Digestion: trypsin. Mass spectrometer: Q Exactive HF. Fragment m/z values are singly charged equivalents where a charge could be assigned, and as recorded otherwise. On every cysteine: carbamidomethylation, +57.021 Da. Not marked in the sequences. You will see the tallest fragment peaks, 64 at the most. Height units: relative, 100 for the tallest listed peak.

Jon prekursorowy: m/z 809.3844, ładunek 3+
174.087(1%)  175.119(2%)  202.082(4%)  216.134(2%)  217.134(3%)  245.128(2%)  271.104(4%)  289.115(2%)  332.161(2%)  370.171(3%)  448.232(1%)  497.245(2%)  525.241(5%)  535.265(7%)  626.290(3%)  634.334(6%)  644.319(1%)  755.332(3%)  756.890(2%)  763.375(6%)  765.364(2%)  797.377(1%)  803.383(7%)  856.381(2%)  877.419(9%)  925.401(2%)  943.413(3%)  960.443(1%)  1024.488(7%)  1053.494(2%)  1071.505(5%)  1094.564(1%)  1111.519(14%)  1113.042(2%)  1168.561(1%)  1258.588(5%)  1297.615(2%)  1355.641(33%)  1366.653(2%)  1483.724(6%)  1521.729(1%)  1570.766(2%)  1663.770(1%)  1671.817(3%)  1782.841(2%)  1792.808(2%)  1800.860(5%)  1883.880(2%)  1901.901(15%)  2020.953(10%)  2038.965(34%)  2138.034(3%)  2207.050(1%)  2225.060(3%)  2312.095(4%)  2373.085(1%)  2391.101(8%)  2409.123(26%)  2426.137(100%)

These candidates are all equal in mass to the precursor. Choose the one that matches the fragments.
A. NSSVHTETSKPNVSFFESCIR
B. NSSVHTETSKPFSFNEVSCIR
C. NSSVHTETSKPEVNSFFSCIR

Candidate B.

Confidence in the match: very strong, 99%
Peak identities:
174.087,a2
175.119,y1
202.082,b2
216.134,int(SK)
217.134,int(PF-28)
245.128,int(PF)
271.104,b3-18
289.115,b3
332.161,int(PFS)
370.171,b4-18
448.232,y3
497.245,a5
525.241,b5
535.265,y4
626.290,b6
634.334,y5
755.332,b7
763.375,y6
803.383,precursor-18^3
856.381,b8
877.419,y7
925.401,b9-18
943.413,b9
1024.488,y8
1053.494,b10-18
1071.505,b10
1111.519,y9
1113.042,y19^2
1168.561,b11
1258.588,y10
1297.615,b12-18
1355.641,y11
1483.724,y12
1570.766,y13
1663.770,b15
1671.817,y14
1782.841,y15-18
1792.808,b16
1800.860,y15
1883.880,y16-18
1901.901,y16
2020.953,y17-18
2038.965,y17
2138.034,y18
2207.050,y19-18
2225.060,y19
2312.095,y20
2426.137,precursor